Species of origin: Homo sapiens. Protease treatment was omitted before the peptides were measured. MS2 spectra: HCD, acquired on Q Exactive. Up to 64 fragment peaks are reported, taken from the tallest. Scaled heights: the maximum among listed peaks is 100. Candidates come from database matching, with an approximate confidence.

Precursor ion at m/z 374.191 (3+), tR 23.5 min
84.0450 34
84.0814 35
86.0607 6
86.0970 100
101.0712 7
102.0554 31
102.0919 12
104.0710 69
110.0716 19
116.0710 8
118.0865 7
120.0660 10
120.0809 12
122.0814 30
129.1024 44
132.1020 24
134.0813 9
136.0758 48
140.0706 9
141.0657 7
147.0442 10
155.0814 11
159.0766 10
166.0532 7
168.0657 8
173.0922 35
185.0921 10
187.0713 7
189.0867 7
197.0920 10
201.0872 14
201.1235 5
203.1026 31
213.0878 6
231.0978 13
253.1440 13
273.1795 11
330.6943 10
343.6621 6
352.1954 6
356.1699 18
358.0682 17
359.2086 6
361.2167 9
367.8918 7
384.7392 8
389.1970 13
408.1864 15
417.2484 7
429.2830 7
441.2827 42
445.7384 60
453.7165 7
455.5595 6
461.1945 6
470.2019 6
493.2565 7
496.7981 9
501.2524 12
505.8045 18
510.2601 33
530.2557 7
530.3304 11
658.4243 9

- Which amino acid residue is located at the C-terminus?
  Leucine or isoleucine, i.e. L/I.

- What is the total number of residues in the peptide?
  The peptide has 9 residues.

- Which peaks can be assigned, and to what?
  132.1020 [y1] | 273.1795 [y4++] | 330.6943 [y5++] | 445.7384 [y7++] | 510.2601 [y8++] | 231.0978 [b2] | 501.2524 [y8-H2O++] | 213.0878 [b2-H2O] | 203.1026 [a2] | 84.0450 [immonium E-H2O] | 86.0970 [immonium L/I] | 102.0554 [immonium E]

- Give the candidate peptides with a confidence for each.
  TETEDRRTL
Probability: 99%
Alternatives: none close

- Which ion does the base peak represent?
  The ion immonium L/I accounts for m/z 86.0970: the immonium ion of leucine or isoleucine.

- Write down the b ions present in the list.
  b2.

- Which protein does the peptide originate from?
  Very large A-kinase anchor protein (CRYBG3, Q68DQ2), residues 1464 to 1472.

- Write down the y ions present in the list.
  y1, y4, y5, y7 and y8.